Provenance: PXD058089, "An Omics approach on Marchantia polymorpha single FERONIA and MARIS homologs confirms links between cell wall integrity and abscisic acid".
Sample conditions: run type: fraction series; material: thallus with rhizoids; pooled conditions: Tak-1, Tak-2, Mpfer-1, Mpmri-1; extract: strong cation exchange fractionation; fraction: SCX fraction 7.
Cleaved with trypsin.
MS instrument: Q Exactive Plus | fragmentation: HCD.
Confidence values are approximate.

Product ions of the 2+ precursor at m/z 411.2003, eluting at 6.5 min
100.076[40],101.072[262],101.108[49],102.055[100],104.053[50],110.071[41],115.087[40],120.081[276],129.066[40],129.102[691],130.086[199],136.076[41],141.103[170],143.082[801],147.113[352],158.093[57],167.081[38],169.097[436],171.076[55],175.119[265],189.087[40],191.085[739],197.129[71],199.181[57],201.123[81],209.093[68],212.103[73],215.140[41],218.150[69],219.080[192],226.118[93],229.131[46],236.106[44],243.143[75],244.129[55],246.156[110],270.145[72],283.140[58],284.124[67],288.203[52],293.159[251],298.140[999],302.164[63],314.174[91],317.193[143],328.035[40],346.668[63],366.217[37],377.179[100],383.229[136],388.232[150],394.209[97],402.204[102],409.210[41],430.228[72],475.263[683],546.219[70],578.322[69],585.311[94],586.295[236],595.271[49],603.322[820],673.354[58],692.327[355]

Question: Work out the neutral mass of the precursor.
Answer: A neutral mass of 820.386 Da follows from (m/z − 1.00728) × 2.

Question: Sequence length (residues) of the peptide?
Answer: A total of 8 residues.

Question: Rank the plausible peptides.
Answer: SMQSAAAR (prob. 99%)

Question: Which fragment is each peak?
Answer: 175.119 y1, 246.156 y2, 317.193 y3, 388.232 y4, 475.263 y5, 603.322 y6, 302.164 y6^2+, 219.080 b2, 158.093 y1-NH3, 229.131 y2-NH3, 585.311 y6-H2O, 586.295 y6-NH3, 293.159 y6-H2O^2+, 191.085 a2, 101.072 Q immonium, 104.053 M immonium

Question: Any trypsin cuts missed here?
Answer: Zero.